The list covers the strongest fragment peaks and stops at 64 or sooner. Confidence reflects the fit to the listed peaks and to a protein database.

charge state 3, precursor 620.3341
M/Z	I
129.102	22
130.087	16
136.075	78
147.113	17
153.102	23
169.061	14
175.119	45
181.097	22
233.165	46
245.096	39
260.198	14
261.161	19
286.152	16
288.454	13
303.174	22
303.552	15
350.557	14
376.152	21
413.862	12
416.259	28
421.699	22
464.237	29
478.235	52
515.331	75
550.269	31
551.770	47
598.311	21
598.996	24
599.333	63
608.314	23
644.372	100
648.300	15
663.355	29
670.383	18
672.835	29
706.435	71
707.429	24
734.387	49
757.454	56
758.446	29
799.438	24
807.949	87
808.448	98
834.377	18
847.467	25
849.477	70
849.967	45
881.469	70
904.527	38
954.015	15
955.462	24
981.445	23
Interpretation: PM(+15.99)QDRPTLFLEVIQR (almost certain)
Chemical formula: C82H135N23O24S
Calculated mass: 1857.9771 Da
Error: +1.8 ppm
Intensity explained: 55%
Bond coverage: 10 of 14
Organism: Bos taurus
Order taken from the database: Q3-T7
Explained peaks: y(1) 175.119 | b(2)-CH4SO 181.097 | internal LF-CO 233.165 | b(2) 245.096 | internal LF 261.161 | y(2)-NH3 286.152 | y(2) 303.174 | y(3) 416.259 | b(7) 2+ 421.699 | b(8) 2+ 478.235 | y(4) 515.331 | b(9) 2+ 551.770 | p-CH4SO 3+ 598.996 | b(10) 2+ 608.314 | y(5) 644.372 | b(11) 2+ 672.835 | y(6) 757.454 | y(13)-NH3 2+ 799.438 | y(13) 2+ 807.949 | y(13) 2+ 13C 808.448 | y(14) 2+ 881.469 | y(7) 904.527 | b(8) 955.462

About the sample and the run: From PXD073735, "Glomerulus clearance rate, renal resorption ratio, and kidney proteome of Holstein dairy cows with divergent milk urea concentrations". organism=Bos taurus. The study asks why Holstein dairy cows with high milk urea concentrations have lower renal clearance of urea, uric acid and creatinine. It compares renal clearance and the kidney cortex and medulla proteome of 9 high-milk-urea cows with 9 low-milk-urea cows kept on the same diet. Sample conditions: strain: German Holstein; material: kidney cortex and medulla; medium: total mixed ration, 15% crude protein. Proteolytic enzyme: trypsin. Spectra from Q Exactive HF.